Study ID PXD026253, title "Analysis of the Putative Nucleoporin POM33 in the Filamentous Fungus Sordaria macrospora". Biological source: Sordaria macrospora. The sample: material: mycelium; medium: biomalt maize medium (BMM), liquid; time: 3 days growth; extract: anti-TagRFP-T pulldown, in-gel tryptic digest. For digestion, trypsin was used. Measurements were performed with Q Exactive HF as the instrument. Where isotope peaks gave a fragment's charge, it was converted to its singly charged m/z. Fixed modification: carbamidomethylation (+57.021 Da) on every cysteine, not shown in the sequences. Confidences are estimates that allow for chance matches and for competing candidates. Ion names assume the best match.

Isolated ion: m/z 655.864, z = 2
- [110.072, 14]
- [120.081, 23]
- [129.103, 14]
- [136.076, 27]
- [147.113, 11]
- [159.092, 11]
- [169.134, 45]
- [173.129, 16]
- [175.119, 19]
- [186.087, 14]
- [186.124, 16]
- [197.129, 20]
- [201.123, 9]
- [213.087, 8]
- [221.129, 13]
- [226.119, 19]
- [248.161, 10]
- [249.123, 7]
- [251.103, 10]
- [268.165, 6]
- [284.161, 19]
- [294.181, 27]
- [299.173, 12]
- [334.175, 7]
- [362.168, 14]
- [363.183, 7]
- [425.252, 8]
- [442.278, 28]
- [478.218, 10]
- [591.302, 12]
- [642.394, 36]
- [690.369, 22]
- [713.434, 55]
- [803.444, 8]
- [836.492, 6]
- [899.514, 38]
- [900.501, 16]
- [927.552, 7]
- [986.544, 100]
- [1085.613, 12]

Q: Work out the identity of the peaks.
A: 175.119: y1 +R, 442.278: y4 +PAV, 642.394: y6 +SL, 713.434: y7 +A, 899.514: y8 +W, 986.544: y9 +S, 1085.613: y10 +V, 226.119: b3 +GAP, 425.252: y4-NH3, 169.134: internal-PV-CO, 173.129: internal-SL-CO, 197.129: internal-PV, 201.123: internal-SL, 268.165: internal-APV, 284.161: internal-PVS, 159.092: imm W

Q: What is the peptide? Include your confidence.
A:
  GAPVSWASLPAVR, 0.99